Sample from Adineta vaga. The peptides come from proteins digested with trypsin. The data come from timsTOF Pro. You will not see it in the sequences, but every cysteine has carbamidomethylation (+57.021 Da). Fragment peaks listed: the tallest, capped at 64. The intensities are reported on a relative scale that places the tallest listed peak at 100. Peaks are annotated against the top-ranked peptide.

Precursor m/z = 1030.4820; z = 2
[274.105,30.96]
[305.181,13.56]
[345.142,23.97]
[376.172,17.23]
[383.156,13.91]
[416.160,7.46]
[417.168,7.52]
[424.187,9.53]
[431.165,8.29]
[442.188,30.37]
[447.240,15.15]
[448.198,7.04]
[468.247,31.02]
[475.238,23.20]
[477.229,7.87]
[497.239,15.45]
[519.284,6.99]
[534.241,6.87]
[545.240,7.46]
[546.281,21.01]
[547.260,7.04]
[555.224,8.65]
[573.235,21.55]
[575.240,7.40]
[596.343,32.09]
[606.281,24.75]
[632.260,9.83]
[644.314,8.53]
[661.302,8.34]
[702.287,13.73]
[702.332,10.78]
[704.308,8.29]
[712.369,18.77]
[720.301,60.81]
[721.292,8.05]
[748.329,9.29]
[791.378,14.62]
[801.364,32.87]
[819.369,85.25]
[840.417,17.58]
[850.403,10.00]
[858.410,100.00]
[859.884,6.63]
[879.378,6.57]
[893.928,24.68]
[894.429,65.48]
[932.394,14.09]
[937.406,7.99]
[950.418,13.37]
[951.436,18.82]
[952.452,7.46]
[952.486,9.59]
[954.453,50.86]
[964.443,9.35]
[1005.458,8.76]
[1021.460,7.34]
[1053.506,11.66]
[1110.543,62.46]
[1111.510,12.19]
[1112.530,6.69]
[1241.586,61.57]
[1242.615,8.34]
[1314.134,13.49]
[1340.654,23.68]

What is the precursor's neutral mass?
It is 2058.949 Da, since (m/z − 1.00728) × 2 gives that value.

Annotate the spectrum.
- 305.181: y3+ +TGK
- 468.247: y4+ +Y
- 596.343: y5+ +K
- 840.417: y7+ +ED
- 954.453: y8+ +N
- 1053.506: y9+ +V
- 1110.543: y10+ +G
- 1241.586: y11+ +M
- 1340.654: y12+ +V
- 858.410: y15++ +PMF
- 893.928: y16++ +A
- 951.436: y17++ +D
- 274.105: b3+ +SAD
- 345.142: b4+ +A
- 442.188: b5+ +P
- 573.235: b6+ +M
- 720.301: b7+ +F
- 819.369: b8+ +V
- 950.418: b9+ +M
- 547.260: y10-NH3++
- 424.187: b5-H2O+
- 555.224: b6-H2O+
- 702.287: b7-H2O+
- 801.364: b8-H2O+
- 932.394: b9-H2O+
- 545.240: a6+
- 791.378: a8+
- 1021.460: p-H2O++
- 376.172: int PMF
- 475.238: int PMFV
- 606.281: int PMFVM

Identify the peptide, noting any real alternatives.
1) SADAPMFVMGVNEDKYTGK (99%)

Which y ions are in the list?
y3, y4, y5, y7, y8, y9, y10, y11, y12, y15, y16 and y17.

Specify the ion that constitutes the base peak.
m/z 858.410: y15++, the last 15 residues (PMFVMGVNEDKYTGK), charge 2+.

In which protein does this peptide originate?
Glyceraldehyde-3-phosphate dehydrogenase (EDS130_LOCUS20354, A0A814G483, Adineta ricciae), residues 126 to 144; number of other genes with the same peptide: 3.